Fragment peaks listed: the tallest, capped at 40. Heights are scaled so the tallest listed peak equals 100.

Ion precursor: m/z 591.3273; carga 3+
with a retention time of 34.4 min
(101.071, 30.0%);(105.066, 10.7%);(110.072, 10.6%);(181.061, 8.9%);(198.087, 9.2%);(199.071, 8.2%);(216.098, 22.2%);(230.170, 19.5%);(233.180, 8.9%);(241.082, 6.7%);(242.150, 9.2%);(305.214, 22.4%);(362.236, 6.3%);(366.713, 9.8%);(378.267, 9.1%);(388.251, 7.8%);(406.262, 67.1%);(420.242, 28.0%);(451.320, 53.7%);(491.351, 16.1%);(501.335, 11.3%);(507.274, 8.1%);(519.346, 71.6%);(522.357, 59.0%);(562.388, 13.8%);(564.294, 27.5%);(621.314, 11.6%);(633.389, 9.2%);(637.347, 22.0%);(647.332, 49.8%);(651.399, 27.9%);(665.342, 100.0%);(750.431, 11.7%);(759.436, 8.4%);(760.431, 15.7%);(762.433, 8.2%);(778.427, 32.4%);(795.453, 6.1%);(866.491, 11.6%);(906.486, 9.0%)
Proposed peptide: (+304.21)-DSGTLQSQEAK(+304.21)
How sure: 0.99
Other contenders: n/a
Chemical formula: C62[13C]14H128N16[15N]4O27; Calculated mass: 1770.9609 Da; Intensity explained: 63%; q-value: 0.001; Order not fixed by the main ion series: S7-Q8
Peak identities:
m/z 101.071: imm Q
m/z 198.087: int QS-H2O
m/z 216.098: int QS
m/z 242.150: int LQ
m/z 305.214: whole tag
m/z 420.242: b1
m/z 451.320: y1
m/z 507.274: b2
m/z 522.357: y2
m/z 564.294: b3
m/z 633.389: y3-H2O
m/z 637.347: a4
m/z 647.332: b4-H2O
m/z 651.399: y3
m/z 665.342: b4
m/z 750.431: a5
m/z 762.433: y4-NH3
m/z 778.427: b5
m/z 866.491: y5
m/z 906.486: b6

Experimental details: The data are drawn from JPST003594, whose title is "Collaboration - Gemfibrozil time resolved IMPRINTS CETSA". Species sampled: Homo sapiens. Digestion: trypsin. Spectra were recorded on Q Exactive using HCD fragmentation.